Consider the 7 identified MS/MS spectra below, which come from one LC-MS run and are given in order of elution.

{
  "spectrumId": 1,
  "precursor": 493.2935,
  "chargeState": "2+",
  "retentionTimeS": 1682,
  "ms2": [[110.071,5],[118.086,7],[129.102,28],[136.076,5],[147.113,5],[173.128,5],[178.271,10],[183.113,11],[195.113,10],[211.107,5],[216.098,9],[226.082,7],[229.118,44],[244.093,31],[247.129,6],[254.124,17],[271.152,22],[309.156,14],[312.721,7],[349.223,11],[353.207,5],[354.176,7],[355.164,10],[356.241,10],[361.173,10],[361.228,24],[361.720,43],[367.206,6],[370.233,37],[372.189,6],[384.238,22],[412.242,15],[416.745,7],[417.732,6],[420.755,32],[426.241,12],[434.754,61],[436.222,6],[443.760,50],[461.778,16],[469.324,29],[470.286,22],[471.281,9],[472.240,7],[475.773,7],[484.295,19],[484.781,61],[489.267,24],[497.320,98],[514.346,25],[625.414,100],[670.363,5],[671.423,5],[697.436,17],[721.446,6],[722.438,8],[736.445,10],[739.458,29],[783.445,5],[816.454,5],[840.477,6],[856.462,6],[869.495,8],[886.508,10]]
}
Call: NRIIKNEV
Confidence: almost certain
Intensity explained: 64%; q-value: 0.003; Protein match: Large ribosomal subunit protein eL14 (RPL14, P50914); Order taken from the database: N1-R2
Annotation:
118.086 → y1
216.098 → NE-CO internal
226.082 → NE-H2O internal
229.118 → y2-H2O
244.093 → NE internal
247.129 → y2
254.124 → b2-NH3
271.152 → b2
354.176 → KNE-H2O internal
356.241 → a3
361.173 → y3
361.228 → b6-H2O^2
361.720 → b6-NH3^2
367.206 → b3-NH3
370.233 → b6^2
372.189 → KNE internal
384.238 → b3
426.241 → b7-NH3^2
434.754 → b7^2
469.324 → a4
472.240 → y4-NH3
484.781 → prec-NH3^2
489.267 → y4
497.320 → b4
625.414 → b5
721.446 → b6-H2O
722.438 → b6-NH3
739.458 → b6

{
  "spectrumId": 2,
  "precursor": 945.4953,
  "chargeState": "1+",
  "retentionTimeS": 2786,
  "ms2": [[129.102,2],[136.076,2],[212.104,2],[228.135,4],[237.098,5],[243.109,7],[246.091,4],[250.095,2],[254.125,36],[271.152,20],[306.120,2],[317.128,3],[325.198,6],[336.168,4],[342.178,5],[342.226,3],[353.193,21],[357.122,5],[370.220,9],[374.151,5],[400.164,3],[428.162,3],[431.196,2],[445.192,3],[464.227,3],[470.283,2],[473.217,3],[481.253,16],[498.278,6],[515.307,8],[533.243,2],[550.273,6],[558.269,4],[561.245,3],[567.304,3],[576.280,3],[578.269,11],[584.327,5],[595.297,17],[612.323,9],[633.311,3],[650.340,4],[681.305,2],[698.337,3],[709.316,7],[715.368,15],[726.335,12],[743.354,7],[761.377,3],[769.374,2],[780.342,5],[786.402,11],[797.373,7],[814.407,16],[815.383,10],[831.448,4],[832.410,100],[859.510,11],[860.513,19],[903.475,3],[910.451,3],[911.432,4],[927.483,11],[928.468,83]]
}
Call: NRVQNMAL
Confidence: almost certain
Intensity explained: 45%; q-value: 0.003; Protein match: Translocon-associated protein subunit delta (SSR4, P51571); Order taken from the database: none
Annotation:
271.152 → b2
317.128 → NMA internal
342.178 → VQN internal
342.226 → a3
370.220 → b3
374.151 → QNM internal
431.196 → y4-NH3
470.283 → a4
473.217 → VQNM internal
481.253 → b4-NH3
498.278 → b4
576.280 → y5
584.327 → a5
595.297 → b5-NH3
612.323 → b5
715.368 → a6
726.335 → b6-NH3
743.354 → b6
786.402 → a7
797.373 → b7-NH3
814.407 → b7
831.448 → y7
927.483 → prec-H2O
928.468 → prec-NH3

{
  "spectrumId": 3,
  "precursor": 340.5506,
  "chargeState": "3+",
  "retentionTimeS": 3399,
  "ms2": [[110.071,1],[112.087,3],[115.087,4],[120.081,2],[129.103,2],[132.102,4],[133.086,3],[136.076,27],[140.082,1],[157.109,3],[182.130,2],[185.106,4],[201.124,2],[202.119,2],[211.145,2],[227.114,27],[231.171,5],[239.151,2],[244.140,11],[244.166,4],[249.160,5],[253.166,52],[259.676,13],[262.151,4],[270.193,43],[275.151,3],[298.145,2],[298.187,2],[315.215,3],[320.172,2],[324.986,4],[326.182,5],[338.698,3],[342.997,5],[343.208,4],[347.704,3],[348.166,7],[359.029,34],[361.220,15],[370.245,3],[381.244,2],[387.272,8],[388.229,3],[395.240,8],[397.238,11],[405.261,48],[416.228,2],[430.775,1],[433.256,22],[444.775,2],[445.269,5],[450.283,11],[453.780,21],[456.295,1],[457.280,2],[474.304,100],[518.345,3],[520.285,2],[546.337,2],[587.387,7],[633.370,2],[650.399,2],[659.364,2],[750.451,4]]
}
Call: IRYISRVL
Confidence: almost certain
Intensity explained: 67%; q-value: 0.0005; Protein match: Choline transporter-like protein 1 (SLC44A1, Q8WWI5); Order taken from the database: none
Annotation:
112.087 → immonium R-NH3
132.102 → y1
136.076 → immonium Y
201.124 → IS internal
231.171 → y2
244.140 → SR internal
253.166 → b2-NH3
270.193 → b2
320.172 → RY internal
343.208 → SRV internal
370.245 → y3-NH3
387.272 → y3
395.240 → b6^2
405.261 → a3
416.228 → b3-NH3
433.256 → b3
444.775 → b7^2
445.269 → y7-NH3^2
453.780 → y7^2
456.295 → y4-H2O
457.280 → y4-NH3
474.304 → y4
518.345 → a4
520.285 → RYIS internal
546.337 → b4
587.387 → y5
633.370 → b5
750.451 → y6

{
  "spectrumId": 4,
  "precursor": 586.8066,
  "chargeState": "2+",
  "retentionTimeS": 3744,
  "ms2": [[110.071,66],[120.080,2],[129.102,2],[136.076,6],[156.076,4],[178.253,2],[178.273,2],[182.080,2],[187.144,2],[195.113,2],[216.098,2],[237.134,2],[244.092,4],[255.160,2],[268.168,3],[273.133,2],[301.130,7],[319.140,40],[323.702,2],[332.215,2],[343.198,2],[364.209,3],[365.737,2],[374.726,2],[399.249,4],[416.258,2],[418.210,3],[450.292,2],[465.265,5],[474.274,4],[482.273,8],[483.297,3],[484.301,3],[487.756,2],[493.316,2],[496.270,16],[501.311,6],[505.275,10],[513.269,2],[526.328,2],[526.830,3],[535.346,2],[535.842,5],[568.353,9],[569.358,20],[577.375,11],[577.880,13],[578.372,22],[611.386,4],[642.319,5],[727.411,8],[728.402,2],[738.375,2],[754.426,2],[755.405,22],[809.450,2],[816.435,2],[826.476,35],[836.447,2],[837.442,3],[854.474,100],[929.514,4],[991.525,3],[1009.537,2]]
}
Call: NELRELVHY
Confidence: almost certain
Intensity explained: 66%; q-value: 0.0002; Protein match: Pericentriolar material 1 protein (PCM1, Q15154); Order taken from the database: N1-E2
Annotation:
110.071 → immonium H
136.076 → immonium Y
182.080 → y1
216.098 → a2
237.134 → VH internal
244.092 → b2
301.130 → y2-H2O
319.140 → y2
418.210 → y3
465.265 → y7^2
487.756 → b8-NH3^2
496.270 → b8^2
513.269 → b4
642.319 → b5
727.411 → a6
738.375 → b6-NH3
755.405 → b6
816.435 → y6
826.476 → a7
836.447 → b7-H2O
837.442 → b7-NH3
854.474 → b7
929.514 → y7
991.525 → b8

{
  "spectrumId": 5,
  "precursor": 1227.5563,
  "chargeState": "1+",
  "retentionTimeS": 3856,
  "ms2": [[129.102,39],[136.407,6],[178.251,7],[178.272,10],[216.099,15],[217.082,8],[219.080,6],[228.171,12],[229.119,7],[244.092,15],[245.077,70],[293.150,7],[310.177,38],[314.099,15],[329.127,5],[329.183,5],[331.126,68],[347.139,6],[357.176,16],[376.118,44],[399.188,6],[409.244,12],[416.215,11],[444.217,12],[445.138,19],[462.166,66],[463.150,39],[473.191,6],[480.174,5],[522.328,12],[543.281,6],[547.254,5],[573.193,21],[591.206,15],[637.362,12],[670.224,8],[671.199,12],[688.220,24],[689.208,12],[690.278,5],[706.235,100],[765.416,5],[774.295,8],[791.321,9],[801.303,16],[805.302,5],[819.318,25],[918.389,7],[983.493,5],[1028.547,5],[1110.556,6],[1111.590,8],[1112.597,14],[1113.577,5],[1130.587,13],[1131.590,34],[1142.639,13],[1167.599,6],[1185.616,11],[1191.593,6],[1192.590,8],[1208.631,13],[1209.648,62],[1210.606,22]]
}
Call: DEMSQDIVKY
Confidence: almost certain
Intensity explained: 62%; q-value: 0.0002; Protein match: Eukaryotic translation initiation factor 3 subunit H (EIF3H, O15372); Order taken from the database: D1-E2, K9-Y10
Annotation:
216.099 → SQ internal
217.082 → a2
219.080 → MS internal
228.171 → VK internal
229.119 → DI internal
244.092 → QD internal
245.077 → b2
310.177 → y2
329.127 → MSQ-H2O internal
331.126 → SQD internal
347.139 → MSQ internal
357.176 → QDI internal
376.118 → b3
409.244 → y3
462.166 → MSQD internal
463.150 → b4
522.328 → y4
573.193 → b5-H2O
591.206 → b5
637.362 → y5
688.220 → b6-H2O
689.208 → b6-NH3
706.235 → b6
765.416 → y6
791.321 → a7
801.303 → b7-H2O
819.318 → b7
918.389 → b8
983.493 → y8

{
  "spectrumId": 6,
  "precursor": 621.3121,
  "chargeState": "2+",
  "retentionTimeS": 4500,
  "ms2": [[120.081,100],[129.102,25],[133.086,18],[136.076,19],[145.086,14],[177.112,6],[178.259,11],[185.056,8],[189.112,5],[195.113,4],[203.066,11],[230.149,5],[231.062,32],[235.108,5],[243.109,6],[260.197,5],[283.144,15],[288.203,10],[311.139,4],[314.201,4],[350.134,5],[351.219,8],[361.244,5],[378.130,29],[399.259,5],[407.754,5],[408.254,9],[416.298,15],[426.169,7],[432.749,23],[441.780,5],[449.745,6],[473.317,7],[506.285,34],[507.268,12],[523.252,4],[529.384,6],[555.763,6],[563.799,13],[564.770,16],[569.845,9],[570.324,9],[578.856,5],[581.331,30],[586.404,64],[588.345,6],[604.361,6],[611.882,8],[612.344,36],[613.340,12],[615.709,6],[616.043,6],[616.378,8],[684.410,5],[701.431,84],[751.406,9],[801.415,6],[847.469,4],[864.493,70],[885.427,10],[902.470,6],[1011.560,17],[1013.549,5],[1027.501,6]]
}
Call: DDFYDGIKRL
Confidence: almost certain
Intensity explained: 61%; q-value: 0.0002; Protein match: Cyclin-I (CCNI, Q14094); Order taken from the database: none
Annotation:
120.081 → immonium F
136.076 → immonium Y
203.066 → a2
231.062 → b2
283.144 → FY-CO internal
288.203 → y2
311.139 → FY internal
350.134 → a3
351.219 → y6^2
378.130 → b3
416.298 → y3
426.169 → DFY internal
432.749 → y7^2
506.285 → y8^2
529.384 → y4
555.763 → b9^2
563.799 → y9^2
586.404 → y5
684.410 → y6-NH3
701.431 → y6
847.469 → y7-NH3
864.493 → y7
1011.560 → y8

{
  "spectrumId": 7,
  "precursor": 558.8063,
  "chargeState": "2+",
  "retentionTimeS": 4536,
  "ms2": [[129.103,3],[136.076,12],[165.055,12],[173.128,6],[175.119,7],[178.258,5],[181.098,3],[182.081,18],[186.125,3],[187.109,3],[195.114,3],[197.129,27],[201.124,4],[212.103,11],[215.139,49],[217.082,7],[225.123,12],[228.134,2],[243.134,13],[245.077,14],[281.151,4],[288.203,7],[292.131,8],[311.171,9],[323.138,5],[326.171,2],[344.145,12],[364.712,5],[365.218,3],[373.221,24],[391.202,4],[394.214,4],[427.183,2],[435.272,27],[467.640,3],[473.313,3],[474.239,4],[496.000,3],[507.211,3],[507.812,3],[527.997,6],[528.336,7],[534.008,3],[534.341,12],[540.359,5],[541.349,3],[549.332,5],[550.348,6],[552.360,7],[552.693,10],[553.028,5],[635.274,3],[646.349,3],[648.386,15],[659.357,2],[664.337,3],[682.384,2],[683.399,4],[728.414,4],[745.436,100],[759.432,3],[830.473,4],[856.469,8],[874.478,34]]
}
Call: EIEPNVFLR
Confidence: almost certain
Intensity explained: 56%; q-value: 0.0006; Protein match: Golgi-specific brefeldin A-resistance guanine nucleotide exchange factor 1 (GBF1, Q92538); Order taken from the database: E1-I2
Annotation:
175.119 → y1
212.103 → PN internal
215.139 → a2
225.123 → b2-H2O
243.134 → b2
288.203 → y2
311.171 → PNV internal
364.712 → y6-NH3^2
373.221 → y6^2
435.272 → y3
534.341 → y4
648.386 → y5
728.414 → y6-NH3
745.436 → y6
856.469 → y7-H2O
874.478 → y7

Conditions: The sample was obtained from Homo sapiens. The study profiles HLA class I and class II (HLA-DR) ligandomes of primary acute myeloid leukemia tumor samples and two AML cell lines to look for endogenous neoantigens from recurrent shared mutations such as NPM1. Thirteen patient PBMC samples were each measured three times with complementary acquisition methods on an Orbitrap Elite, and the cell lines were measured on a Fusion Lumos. Conditions of this sample: clinical group: acute myeloid leukemia; extract: HLA-bound peptides (immunoprecipitation). The analysis was done without digesting the sample with a protease. MS/MS fragmentation: HCD.